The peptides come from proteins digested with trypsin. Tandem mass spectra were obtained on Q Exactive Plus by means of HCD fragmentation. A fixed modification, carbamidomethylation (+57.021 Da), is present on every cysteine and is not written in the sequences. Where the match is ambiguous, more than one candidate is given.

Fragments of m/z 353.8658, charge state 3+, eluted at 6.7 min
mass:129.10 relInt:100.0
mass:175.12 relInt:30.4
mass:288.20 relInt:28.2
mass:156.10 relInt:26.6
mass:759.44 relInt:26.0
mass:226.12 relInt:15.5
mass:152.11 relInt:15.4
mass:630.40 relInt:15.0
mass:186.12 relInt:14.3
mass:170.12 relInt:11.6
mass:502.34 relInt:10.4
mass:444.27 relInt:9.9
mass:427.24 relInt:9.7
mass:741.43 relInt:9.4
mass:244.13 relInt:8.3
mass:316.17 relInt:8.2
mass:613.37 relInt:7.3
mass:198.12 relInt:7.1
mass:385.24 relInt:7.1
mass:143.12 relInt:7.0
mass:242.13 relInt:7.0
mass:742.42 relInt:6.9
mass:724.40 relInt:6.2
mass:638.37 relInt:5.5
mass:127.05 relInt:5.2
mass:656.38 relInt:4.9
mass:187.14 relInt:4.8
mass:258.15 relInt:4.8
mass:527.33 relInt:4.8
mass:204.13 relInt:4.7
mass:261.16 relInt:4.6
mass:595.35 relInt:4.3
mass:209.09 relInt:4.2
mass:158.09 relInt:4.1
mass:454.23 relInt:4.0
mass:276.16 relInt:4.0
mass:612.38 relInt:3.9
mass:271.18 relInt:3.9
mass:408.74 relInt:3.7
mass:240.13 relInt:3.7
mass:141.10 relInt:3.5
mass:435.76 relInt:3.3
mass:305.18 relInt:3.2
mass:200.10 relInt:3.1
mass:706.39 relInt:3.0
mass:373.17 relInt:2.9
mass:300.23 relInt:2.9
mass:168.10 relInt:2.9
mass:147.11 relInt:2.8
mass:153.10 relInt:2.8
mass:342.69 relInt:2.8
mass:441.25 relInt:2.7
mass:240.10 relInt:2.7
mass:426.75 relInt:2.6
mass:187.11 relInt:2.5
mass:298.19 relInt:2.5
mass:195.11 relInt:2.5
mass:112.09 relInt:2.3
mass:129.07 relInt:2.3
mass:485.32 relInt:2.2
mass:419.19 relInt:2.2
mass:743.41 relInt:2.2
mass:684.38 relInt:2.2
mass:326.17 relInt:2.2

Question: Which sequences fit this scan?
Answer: GDKEQK[hydroxyisobutyryl]LR, highly likely

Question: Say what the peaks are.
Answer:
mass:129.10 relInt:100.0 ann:none
mass:175.12 relInt:30.4 ann:y1
mass:288.20 relInt:28.2 ann:y2
mass:156.10 relInt:26.6 ann:none
mass:759.44 relInt:26.0 ann:y5
mass:226.12 relInt:15.5 ann:none
mass:152.11 relInt:15.4 ann:none
mass:630.40 relInt:15.0 ann:y4
mass:186.12 relInt:14.3 ann:none
mass:170.12 relInt:11.6 ann:none
mass:502.34 relInt:10.4 ann:y3
mass:444.27 relInt:9.9 ann:y6++
mass:427.24 relInt:9.7 ann:none
mass:741.43 relInt:9.4 ann:y5-H2O
mass:244.13 relInt:8.3 ann:none
mass:316.17 relInt:8.2 ann:none
mass:613.37 relInt:7.3 ann:y4-NH3
mass:198.12 relInt:7.1 ann:none
mass:385.24 relInt:7.1 ann:none
mass:143.12 relInt:7.0 ann:none
mass:242.13 relInt:7.0 ann:none
mass:742.42 relInt:6.9 ann:none
mass:724.40 relInt:6.2 ann:none
mass:638.37 relInt:5.5 ann:none
mass:127.05 relInt:5.2 ann:none
mass:656.38 relInt:4.9 ann:none
mass:187.14 relInt:4.8 ann:none
mass:258.15 relInt:4.8 ann:none
mass:527.33 relInt:4.8 ann:none
mass:204.13 relInt:4.7 ann:none
mass:261.16 relInt:4.6 ann:none
mass:595.35 relInt:4.3 ann:none
mass:209.09 relInt:4.2 ann:none
mass:158.09 relInt:4.1 ann:y1-NH3
mass:454.23 relInt:4.0 ann:none
mass:276.16 relInt:4.0 ann:none
mass:612.38 relInt:3.9 ann:y4-H2O
mass:271.18 relInt:3.9 ann:y2-NH3
mass:408.74 relInt:3.7 ann:none
mass:240.13 relInt:3.7 ann:none
mass:141.10 relInt:3.5 ann:none
mass:435.76 relInt:3.3 ann:y6-NH3++
mass:305.18 relInt:3.2 ann:none
mass:200.10 relInt:3.1 ann:none
mass:706.39 relInt:3.0 ann:none
mass:373.17 relInt:2.9 ann:int. DKE
mass:300.23 relInt:2.9 ann:none
mass:168.10 relInt:2.9 ann:none
mass:147.11 relInt:2.8 ann:none
mass:153.10 relInt:2.8 ann:none
mass:342.69 relInt:2.8 ann:none
mass:441.25 relInt:2.7 ann:none
mass:240.10 relInt:2.7 ann:none
mass:426.75 relInt:2.6 ann:none
mass:187.11 relInt:2.5 ann:none
mass:298.19 relInt:2.5 ann:none
mass:195.11 relInt:2.5 ann:none
mass:112.09 relInt:2.3 ann:imm R-NH3
mass:129.07 relInt:2.3 ann:none
mass:485.32 relInt:2.2 ann:none
mass:419.19 relInt:2.2 ann:none
mass:743.41 relInt:2.2 ann:none
mass:684.38 relInt:2.2 ann:none
mass:326.17 relInt:2.2 ann:none

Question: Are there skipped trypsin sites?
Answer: 1 found, after K3.